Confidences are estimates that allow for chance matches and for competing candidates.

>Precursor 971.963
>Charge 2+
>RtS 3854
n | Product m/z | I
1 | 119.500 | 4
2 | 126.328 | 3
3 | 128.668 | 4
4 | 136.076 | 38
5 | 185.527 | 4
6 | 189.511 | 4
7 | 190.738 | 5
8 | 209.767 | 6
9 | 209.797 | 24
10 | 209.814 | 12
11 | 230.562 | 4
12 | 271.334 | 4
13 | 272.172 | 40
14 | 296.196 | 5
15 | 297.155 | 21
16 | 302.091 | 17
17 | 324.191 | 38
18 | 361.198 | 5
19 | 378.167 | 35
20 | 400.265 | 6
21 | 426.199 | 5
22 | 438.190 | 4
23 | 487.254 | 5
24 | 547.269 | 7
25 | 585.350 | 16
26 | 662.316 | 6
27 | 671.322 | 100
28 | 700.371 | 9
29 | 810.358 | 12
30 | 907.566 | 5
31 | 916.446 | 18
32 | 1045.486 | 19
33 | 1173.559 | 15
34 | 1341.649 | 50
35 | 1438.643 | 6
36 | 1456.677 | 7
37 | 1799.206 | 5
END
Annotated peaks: 136.076 imm(Y), 272.172 y2, 296.196 a3, 297.155 internal-PAQ, 324.191 b3, 378.167 internal-VYD, 400.265 y3, 426.199 internal-PAQE, 487.254 b4, 585.350 y5, 662.316 y12-H2O++, 671.322 y12++, 700.371 y6, 810.358 y14++, 916.446 y8, 1045.486 y9, 1173.559 y10, 1341.649 y12, 1438.643 y13-H2O, 1456.677 y13
Top candidate: (pyro)-QIVYDPAQETDDANKPR - very strong
Protein match: ABC transporter ATP-binding protein (BSQ49_01080, A0A3S6QM41)
Species: Liquorilactobacillus hordei
Order not shown by the fragments: Q1-V3, P6-A7, T10-D11, A13-N14, P16-R17

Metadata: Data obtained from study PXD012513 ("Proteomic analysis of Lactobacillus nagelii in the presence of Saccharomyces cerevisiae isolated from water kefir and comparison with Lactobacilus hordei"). Sample details: organism: Liquorilactobacillus hordei; strain: TMW 1.1822; material: whole culture cells; treatment: none (single culture); time: 10 hour; medium: water kefir medium. The enzyme used for digestion was trypsin. The instrument in this experiment was Q Exactive HF; ions were fragmented by HCD.